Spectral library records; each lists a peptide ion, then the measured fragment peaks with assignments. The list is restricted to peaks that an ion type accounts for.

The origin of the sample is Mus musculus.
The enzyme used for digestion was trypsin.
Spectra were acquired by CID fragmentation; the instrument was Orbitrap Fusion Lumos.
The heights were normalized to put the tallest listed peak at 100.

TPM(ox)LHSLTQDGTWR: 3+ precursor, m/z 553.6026
361.197	6	y2
372.673	10	y6-H2O++
381.680	5	y6++
389.698	12	b7-H2O++
398.703	11	b7++
423.196	4	y7-H2O++
432.202	20	y7++
440.222	12	b8-H2O++
449.227	8	b8++
459.226	3	b4
462.243	4	y3
504.251	17	b9-H2O++
513.256	14	b9++
519.266	32	y4
519.919	29	y13+++
523.256	3	y9-H2O++
532.268	21	p-CH4SO+++
547.598	100	p-H2O+++
570.770	31	b10++
596.282	7	b5
600.787	4	y10++
634.292	52	y5
657.330	12	y11++
730.848	19	y12++
762.350	26	y6
778.387	6	b7-H2O
779.378	12	y13++
796.398	11	b7
863.397	23	y7
897.446	10	b8
Confidence in the match: 0.99